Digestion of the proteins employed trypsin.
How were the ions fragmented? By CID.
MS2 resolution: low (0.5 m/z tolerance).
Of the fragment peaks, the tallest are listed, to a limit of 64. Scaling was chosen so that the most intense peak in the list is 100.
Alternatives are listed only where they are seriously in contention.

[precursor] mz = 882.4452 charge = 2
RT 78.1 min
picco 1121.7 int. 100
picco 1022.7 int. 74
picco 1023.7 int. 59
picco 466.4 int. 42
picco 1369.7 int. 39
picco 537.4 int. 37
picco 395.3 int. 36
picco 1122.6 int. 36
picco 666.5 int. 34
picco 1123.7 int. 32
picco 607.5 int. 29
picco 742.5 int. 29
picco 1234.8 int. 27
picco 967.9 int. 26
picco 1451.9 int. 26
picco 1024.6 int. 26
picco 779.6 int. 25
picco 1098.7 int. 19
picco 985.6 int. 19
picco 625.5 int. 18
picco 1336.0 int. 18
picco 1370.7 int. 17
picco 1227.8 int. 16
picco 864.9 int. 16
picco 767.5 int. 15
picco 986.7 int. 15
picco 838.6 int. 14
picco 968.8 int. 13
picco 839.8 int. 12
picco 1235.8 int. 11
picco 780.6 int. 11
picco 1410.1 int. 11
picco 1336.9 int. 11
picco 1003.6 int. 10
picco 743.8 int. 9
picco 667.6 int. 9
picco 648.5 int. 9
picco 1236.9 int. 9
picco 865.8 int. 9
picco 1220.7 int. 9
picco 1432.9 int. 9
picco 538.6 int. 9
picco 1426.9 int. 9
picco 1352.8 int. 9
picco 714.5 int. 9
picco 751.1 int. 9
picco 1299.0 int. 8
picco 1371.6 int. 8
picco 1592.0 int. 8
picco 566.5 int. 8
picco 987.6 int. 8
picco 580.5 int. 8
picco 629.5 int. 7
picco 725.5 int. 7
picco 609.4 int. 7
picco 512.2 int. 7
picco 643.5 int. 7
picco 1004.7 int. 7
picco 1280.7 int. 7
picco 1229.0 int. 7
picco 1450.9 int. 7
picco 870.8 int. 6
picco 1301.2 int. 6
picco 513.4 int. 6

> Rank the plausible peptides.
EAIDTIVNEIEAAGYR
Chance of being right: 99%

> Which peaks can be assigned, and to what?
y(3)+: 395.3
y(4)+: 466.4
y(5)+: 537.4
b(6)-H2O+: 625.5
b(6)+: 643.5
y(6)-H2O+: 648.5
y(6)+: 666.5
y(6)+ M+1: 667.6
a(7)+: 714.5
b(7)-NH3+: 725.5
b(7)+: 742.5
y(7)+: 779.6
y(7)+ M+1: 780.6
b(8)-H2O+: 838.6
b(9)+: 985.6
b(9)+ M+1: 986.7
y(9)+: 1022.7
y(9)+ M+1: 1023.7
b(10)+: 1098.7
y(10)+: 1121.7
y(10)+ M+1: 1122.6
b(11)+: 1227.8
b(11)+ M+1: 1229.0
y(11)+: 1234.8
y(11)+ M+1: 1235.8
b(12)-H2O+: 1280.7
y(12)+: 1336.0
y(12)+ M+1: 1336.9
b(13)-NH3+: 1352.8
b(13)+: 1369.7
b(13)+ M+1: 1370.7
b(14)+: 1426.9
y(13)-H2O+: 1432.9
y(13)+: 1450.9

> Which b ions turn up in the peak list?
b6, b7, b9, b10, b11, b13 and b14.

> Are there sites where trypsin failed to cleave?
No missed cleavages.

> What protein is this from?
M18 family aminopeptidase (SAMN02745229_02352, A0A1M5ZKM1, Butyrivibrio fibrisolvens), residues 37 to 52.

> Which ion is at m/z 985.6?
The peak at m/z 985.6 belongs to b(9)+, i.e. the first 9 residues (EAIDTIVNE), charge 1+.